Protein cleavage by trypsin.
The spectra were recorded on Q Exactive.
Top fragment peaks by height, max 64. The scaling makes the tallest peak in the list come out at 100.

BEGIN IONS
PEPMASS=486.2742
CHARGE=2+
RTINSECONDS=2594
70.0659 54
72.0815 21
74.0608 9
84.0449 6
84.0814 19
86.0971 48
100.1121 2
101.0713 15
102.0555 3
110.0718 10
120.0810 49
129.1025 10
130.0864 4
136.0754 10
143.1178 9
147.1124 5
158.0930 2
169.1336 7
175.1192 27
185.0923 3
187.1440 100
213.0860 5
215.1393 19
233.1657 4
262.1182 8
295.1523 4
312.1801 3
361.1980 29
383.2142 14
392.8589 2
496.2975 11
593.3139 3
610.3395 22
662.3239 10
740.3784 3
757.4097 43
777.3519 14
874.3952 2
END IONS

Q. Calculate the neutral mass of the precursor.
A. 970.534 Da, from (m/z − 1.00728) × 2.

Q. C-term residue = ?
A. R, arginine.

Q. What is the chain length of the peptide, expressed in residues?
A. 8 amino acid residues.

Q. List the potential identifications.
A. TLFNIAHR
ID confidence: very strong, 99%
Competing matches: none

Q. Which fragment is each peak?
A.
y1	175.1192
y2	312.1801
y3	383.2142
y4	496.2975
y5	610.3395
y6	757.4097
b2	215.1393
y1-NH3	158.0930
y2-NH3	295.1523
y5-NH3	593.3139
y6-NH3	740.3784
a1	74.0608
a2	187.1440
int FN	262.1182
Imm-L/I	86.0971
Imm-H	110.0718
Imm-F	120.0810